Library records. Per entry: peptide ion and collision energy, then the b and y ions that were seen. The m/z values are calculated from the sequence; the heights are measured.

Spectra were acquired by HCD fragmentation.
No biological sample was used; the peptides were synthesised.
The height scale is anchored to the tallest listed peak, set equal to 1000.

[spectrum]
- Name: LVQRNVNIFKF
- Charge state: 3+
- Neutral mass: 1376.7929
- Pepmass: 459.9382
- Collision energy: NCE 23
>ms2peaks
166.086 [162] y(1) | 213.160 [152] b(2) | 294.181 [49] y(2) | 306.185 [18] b(5)++ | 341.218 [7] b(3) | 355.719 [31] b(6)++ | 384.226 [11] y(6)++ | 412.741 [53] b(7)++
441.248 [85] y(7)++ | 441.250 [85] y(3) | 469.283 [9] b(8)++ | 519.298 [62] y(8)++ | 554.334 [62] y(4) | 583.327 [1000] y(9)++ | 611.362 [69] b(5) | 632.862 [270] y(10)++
668.377 [110] y(5) | 710.431 [26] b(6) | 824.474 [45] b(7) | 881.488 [6] y(7) | 937.558 [10] b(8) | 1084.626 [13] b(9)

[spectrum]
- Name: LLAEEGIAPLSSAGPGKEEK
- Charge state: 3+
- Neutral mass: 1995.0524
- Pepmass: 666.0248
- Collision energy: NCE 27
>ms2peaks
147.113 [26] y(1) | 227.175 [583] b(2) | 276.155 [45] y(2) | 298.213 [149] b(3) | 344.187 [16] y(6)++ | 372.698 [10] y(7)++ | 405.198 [23] y(3) | 408.217 [6] y(8)++
427.255 [69] b(4) | 451.733 [11] y(9)++ | 495.249 [30] y(10)++ | 551.791 [5] y(11)++ | 556.298 [37] b(5) | 600.317 [314] y(12)++ | 613.319 [27] b(6) | 635.836 [359] y(13)++
687.367 [43] y(6) | 692.378 [74] y(14)++ | 720.888 [415] y(15)++ | 726.403 [28] b(7) | 744.389 [70] y(7) | 785.410 [372] y(16)++ | 797.440 [33] b(8) | 815.426 [29] y(8)
849.931 [289] y(17)++ | 885.449 [1000] y(18)++ | 894.493 [6] b(9) | 902.458 [40] y(9) | 941.991 [100] y(19)++ | 989.490 [53] y(10) | 1102.574 [13] y(11) | 1199.627 [188] y(12)
1270.664 [73] y(13)

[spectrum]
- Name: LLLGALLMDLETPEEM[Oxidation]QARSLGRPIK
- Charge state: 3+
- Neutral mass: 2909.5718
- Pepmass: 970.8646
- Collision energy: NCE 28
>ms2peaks
147.113 [68] y(1) | 227.175 [358] b(2) | 468.318 [422] b(5) | 581.402 [296] b(6) | 814.433 [194] y(14)++ | 864.957 [204] y(15)++ | 929.478 [405] y(16)++ | 986.020 [314] y(17)++
1043.533 [615] y(18)++ | 1109.054 [1000] y(19)++ | 1165.596 [705] y(20)++ | 1222.138 [376] y(21)++ | 1286.167 [315] y(23)++ | 1342.709 [177] y(24)++

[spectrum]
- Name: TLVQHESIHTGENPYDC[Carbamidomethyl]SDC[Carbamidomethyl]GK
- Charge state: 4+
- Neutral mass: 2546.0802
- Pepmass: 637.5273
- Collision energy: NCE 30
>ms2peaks
147.113 [30] y(1) | 204.134 [24] y(2) | 215.139 [55] b(2) | 314.207 [11] b(3) | 363.631 [28] y(6)++ | 364.165 [68] y(3) | 479.192 [44] y(4) | 482.904 [27] b(13)+++
515.255 [13] b(14)+++ | 551.202 [45] y(9)++ | 566.224 [73] y(5) | 573.799 [41] b(10)++ | 602.309 [32] b(11)++ | 666.831 [87] b(12)++ | 723.852 [1000] b(13)++ | 726.255 [146] y(6)
772.379 [46] b(14)++ | 795.400 [16] b(7) | 841.281 [371] y(7) | 908.484 [17] b(8) | 911.424 [21] b(16)++ | 1004.345 [30] y(8) | 1045.542 [21] b(9)

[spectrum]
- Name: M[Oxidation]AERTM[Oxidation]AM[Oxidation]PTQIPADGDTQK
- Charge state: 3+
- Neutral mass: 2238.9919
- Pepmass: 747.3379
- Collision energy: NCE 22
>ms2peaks
219.080 [15] b(2) | 376.219 [9] y(3) | 376.657 [4] b(6)++ | 412.175 [55] b(7)++ | 416.196 [269] y(8)++ | 472.738 [30] y(9)++ | 485.693 [257] b(8)++ | 504.223 [8] b(4)
534.220 [10] b(9)++ | 536.767 [9] y(10)++ | 548.267 [19] y(5) | 584.743 [141] b(10)++ | 635.817 [226] y(12)++ | 648.773 [321] b(11)++ | 663.294 [22] y(6) | 705.315 [713] b(12)++
709.335 [18] y(13)++ | 734.332 [25] y(7) | 744.854 [7] y(14)++ | 752.307 [13] b(6) | 753.841 [19] b(13)++ | 823.344 [37] b(7) | 831.384 [1000] y(8) | 944.468 [126] y(9)
970.379 [240] b(8) | 1046.985 [7] y(19)++ | 1072.527 [82] y(10) | 1168.479 [29] b(10) | 1270.627 [107] y(12) | 1296.538 [18] b(11) | 1409.622 [64] b(12)

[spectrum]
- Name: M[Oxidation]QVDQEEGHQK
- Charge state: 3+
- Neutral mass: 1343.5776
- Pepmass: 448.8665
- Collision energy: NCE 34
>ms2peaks
147.113 [811] y(1) | 275.171 [292] y(2) | 276.101 [891] b(2) | 375.170 [639] b(3) | 469.252 [1000] y(4) | 490.197 [178] b(4) | 598.294 [695] y(5) | 727.337 [550] y(6)

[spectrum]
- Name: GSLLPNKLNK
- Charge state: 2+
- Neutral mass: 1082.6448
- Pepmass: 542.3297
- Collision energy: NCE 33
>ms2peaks
145.061 [72] b(2) | 147.113 [133] y(1) | 258.145 [295] b(3) | 261.156 [50] y(2) | 357.219 [147] y(6)++ | 371.229 [23] b(4) | 374.240 [47] y(3) | 413.761 [64] y(7)++
502.335 [56] y(4) | 616.378 [53] y(5) | 713.430 [1000] y(6) | 823.504 [16] b(8)

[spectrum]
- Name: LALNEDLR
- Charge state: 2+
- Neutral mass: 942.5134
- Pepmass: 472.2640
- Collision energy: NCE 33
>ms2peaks
175.119 [224] y(1) | 185.128 [507] b(2) | 288.203 [326] y(2) | 298.213 [23] b(3) | 323.661 [12] y(5)++ | 380.203 [28] y(6)++ | 403.230 [139] y(3) | 532.273 [260] y(4)
646.315 [931] y(5) | 759.400 [1000] y(6) | 830.437 [620] y(7)

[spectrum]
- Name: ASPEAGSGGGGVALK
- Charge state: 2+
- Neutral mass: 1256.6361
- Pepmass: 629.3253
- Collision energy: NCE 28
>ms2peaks
147.113 [31] y(1) | 159.076 [20] b(2) | 256.129 [6] b(3) | 260.197 [13] y(2) | 301.187 [9] y(7)++ | 331.234 [19] y(3) | 385.172 [39] b(4) | 456.209 [34] b(5)
513.230 [11] b(6) | 550.291 [1000] y(13)++ | 593.807 [36] y(14)++ | 600.262 [10] b(7) | 601.367 [15] y(7) | 658.388 [64] y(8) | 745.420 [36] y(9) | 802.442 [170] y(10)
873.479 [144] y(11) | 1002.521 [37] y(12) | 1099.574 [25] y(13)

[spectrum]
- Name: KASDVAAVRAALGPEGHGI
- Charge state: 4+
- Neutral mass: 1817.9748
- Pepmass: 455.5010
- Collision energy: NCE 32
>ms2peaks
132.102 [110] y(1) | 189.123 [72] y(2) | 200.139 [142] b(2) | 286.656 [39] b(6)++ | 287.171 [34] b(3) | 300.175 [9] b(9)+++ | 305.153 [1000] y(6)++ | 322.174 [12] b(7)++
323.854 [15] b(10)+++ | 326.182 [204] y(3) | 333.664 [218] y(7)++ | 383.204 [254] y(4) | 390.206 [29] y(8)++ | 402.198 [378] b(4) | 449.759 [84] b(9)++ | 473.269 [62] y(15)+++
485.277 [286] b(10)++ | 501.267 [361] b(5) | 512.246 [271] y(5) | 520.796 [945] b(11)++ | 539.294 [18] y(11)++ | 572.304 [80] b(6) | 577.338 [168] b(12)++ | 588.828 [68] y(12)++
605.849 [360] b(13)++ | 609.299 [249] y(6) | 624.346 [232] y(13)++ | 643.341 [15] b(7) | 654.375 [11] b(14)++ | 659.865 [94] y(14)++ | 666.321 [151] y(7) | 779.405 [26] y(8)
1040.585 [19] b(11)

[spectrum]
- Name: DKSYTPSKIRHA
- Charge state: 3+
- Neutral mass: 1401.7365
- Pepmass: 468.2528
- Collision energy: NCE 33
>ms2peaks
244.129 [215] b(2) | 331.161 [65] b(3) | 383.215 [98] y(3) | 404.743 [621] y(7)++ | 455.267 [293] y(8)++ | 496.299 [235] y(4) | 536.799 [141] y(9)++ | 580.315 [1000] y(10)++
624.394 [146] y(5) | 711.426 [111] y(6) | 808.479 [376] y(7) | 909.526 [73] y(8)

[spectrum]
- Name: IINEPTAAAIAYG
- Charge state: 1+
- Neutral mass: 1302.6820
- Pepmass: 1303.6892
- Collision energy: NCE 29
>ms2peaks
227.175 [49] b(2) | 310.140 [30] y(3) | 341.218 [84] b(3) | 470.261 [278] b(4) | 494.261 [30] y(5) | 565.298 [31] y(6) | 636.335 [92] y(7) | 668.361 [88] b(6)
739.398 [276] b(7) | 810.436 [549] b(8) | 834.436 [154] y(9) | 881.473 [1000] b(9) | 994.557 [342] b(10) | 1065.594 [255] b(11) | 1228.657 [79] b(12)

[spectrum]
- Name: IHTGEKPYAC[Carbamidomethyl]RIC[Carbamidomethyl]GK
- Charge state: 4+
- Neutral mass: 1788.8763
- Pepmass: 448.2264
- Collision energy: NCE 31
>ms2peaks
147.113 [96] y(1) | 204.134 [68] y(2) | 251.150 [481] b(2) | 352.198 [60] b(3) | 364.165 [74] y(3) | 375.516 [420] y(9)+++ | 397.194 [41] y(6)++ | 409.219 [22] b(4)
432.713 [162] y(7)++ | 477.249 [35] y(4) | 480.236 [135] y(12)+++ | 513.918 [581] y(13)+++ | 514.244 [850] y(8)++ | 538.262 [68] b(5) | 548.598 [55] b(14)+++ | 559.605 [199] y(14)+++
562.771 [1000] y(9)++ | 579.274 [28] b(10)++ | 626.818 [91] y(10)++ | 666.357 [26] b(6) | 691.339 [18] y(11)++ | 719.850 [71] y(12)++ | 770.374 [58] y(13)++ | 793.381 [68] y(6)
864.418 [156] y(7) | 1027.481 [85] y(8) | 1124.534 [74] y(9)